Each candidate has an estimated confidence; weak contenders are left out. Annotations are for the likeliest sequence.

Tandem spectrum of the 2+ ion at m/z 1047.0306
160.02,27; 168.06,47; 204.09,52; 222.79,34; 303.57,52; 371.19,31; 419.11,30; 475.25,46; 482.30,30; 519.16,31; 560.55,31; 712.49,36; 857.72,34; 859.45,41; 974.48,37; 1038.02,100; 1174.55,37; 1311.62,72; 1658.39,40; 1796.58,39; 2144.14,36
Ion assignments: y_5 (475.25) | y_9 (859.45) | y_10 (974.48) | y_12 (1174.55) | y_13 (1311.62) | b_4 (371.19) | prec-18(2+) (1038.02)
Proposed sequence: EIGAIAQVHAEN[Deamidated]GDLVAEGAK - 90%
Modified residues: deamidation on N12
Calculated mass: 2092.0437 Da
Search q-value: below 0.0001
From protein: Dihydropyrimidinase (DPYS, E1BFN6)
Residues: 221-241
Protein's organism: Bos taurus

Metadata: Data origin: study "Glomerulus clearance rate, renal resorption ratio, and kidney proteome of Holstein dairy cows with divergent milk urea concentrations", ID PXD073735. The sample was taken from Bos taurus. The sample: strain: German Holstein; material: kidney cortex and medulla; medium: total mixed ration, 15% crude protein. Proteins were digested with trypsin. Instrument used: Q Exactive HF.